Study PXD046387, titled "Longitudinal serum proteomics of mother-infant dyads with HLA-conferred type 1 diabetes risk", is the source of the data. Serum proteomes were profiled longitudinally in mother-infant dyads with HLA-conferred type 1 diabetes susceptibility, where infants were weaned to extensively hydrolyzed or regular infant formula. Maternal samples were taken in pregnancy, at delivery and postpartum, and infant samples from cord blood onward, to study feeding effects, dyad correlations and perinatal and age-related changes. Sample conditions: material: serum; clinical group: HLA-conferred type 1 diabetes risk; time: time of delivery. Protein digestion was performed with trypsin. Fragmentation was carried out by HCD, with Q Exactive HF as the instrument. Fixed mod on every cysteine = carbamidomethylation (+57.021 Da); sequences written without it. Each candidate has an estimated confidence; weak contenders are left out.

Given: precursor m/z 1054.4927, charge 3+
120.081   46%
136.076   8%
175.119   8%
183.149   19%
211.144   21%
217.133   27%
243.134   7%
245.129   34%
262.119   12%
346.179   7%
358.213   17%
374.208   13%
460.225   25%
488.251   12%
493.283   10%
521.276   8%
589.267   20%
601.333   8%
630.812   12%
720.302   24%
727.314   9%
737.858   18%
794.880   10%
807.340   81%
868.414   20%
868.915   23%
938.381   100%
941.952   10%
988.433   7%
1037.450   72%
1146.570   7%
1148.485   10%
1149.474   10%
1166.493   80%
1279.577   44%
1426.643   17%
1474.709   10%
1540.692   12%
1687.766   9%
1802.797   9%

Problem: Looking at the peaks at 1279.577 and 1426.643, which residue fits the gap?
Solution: They sit 147.066 apart, and that matches phenylalanine (F) (residue mass 147.068).

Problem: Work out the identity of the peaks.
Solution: {"120.081": "Imm-F", "136.076": "Imm-Y", "175.119": "y1", "183.149": "int PL-CO", "211.144": "int PL", "217.133": "a2", "243.134": "int LE", "245.129": "b2", "262.119": "int FN", "346.179": "y3", "358.213": "b3", "374.208": "int PLY", "460.225": "y4", "488.251": "int PLYN", "493.283": "a4", "521.276": "b4", "589.267": "y5", "601.333": "int PLYNL", "630.812": "b11^2", "720.302": "y6", "737.858": "b13^2", "807.340": "y7", "868.414": "b15^2", "868.915": "b15^2 13C", "938.381": "y8", "941.952": "b16^2", "1037.450": "y9", "1146.570": "b10", "1148.485": "y10-H2O", "1149.474": "y10-NH3", "1166.493": "y10", "1279.577": "y11", "1426.643": "y12", "1474.709": "b13", "1540.692": "y13", "1687.766": "y14", "1802.797": "y15"}

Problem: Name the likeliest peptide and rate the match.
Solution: FPLYNLGFGHNVDFNFLEVMSMENNGR, probability 99%

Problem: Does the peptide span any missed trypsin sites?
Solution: No.

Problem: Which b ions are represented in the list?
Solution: b2, b3, b4, b10, b11, b13, b15 and b16.

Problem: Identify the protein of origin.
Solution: Inter-alpha-trypsin inhibitor heavy chain H1 (ITIH1, P19827), residues 428 to 454.